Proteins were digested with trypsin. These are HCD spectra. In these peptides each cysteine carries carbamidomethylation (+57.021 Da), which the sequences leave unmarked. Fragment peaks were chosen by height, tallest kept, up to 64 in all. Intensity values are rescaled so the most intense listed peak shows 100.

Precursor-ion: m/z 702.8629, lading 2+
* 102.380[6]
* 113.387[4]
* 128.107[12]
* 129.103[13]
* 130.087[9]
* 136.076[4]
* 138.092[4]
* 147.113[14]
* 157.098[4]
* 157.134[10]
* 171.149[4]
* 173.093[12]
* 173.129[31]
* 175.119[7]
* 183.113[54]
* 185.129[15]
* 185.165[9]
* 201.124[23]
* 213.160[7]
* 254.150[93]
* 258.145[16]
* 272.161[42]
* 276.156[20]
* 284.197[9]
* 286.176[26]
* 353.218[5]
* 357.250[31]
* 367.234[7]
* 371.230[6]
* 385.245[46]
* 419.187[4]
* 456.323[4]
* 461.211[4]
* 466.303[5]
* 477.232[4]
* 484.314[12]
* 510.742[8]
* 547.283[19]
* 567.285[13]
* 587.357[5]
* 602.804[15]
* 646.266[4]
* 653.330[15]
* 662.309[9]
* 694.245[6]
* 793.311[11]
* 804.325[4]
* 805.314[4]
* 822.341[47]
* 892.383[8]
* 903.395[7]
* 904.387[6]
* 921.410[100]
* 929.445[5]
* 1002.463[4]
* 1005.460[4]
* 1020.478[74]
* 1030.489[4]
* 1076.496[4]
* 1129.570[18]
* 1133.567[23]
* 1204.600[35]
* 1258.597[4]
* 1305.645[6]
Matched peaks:
147.113 → y1 +K
276.156 → y2 +E
547.283 → y4 +RD
662.309 → y5 +D
822.341 → y6 +C
921.410 → y7 +V
461.211 → y7^2+
1020.478 → y8 +V
510.742 → y8^2+
1133.567 → y9 +L
567.285 → y9^2+
1204.600 → y10 +A
602.804 → y10^2+
1305.645 → y11 +T
653.330 → y11^2+
201.124 → b2 +VT
272.161 → b3 +A
385.245 → b4 +L
484.314 → b5 +V
1129.570 → b10
129.103 → y1-H2O
130.087 → y1-NH3
258.145 → y2-H2O
804.325 → y6-H2O
805.314 → y6-NH3
903.395 → y7-H2O
904.387 → y7-NH3
1002.463 → y8-H2O
183.113 → b2-H2O
254.150 → b3-H2O
367.234 → b4-H2O
466.303 → b5-H2O
173.129 → a2
357.250 → a4
157.134 → int AL-CO
173.093 → int TA
185.129 → int AL
185.165 → int LV-CO
213.160 → int LV
284.197 → int ALV
286.176 → int TAL
Peptide call: VTALVVCDRDEK
How sure: 99%
Other candidates: none
Mods: only the fixed ones
Calculated monoisotopic mass: 1403.7079 Da
Error: +2.4 ppm
Matched intensity: 88%
Bond coverage: 10 of 11
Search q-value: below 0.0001
Precursor neutral mass: 1403.711 Da
Order not shown by the fragments: R9-D10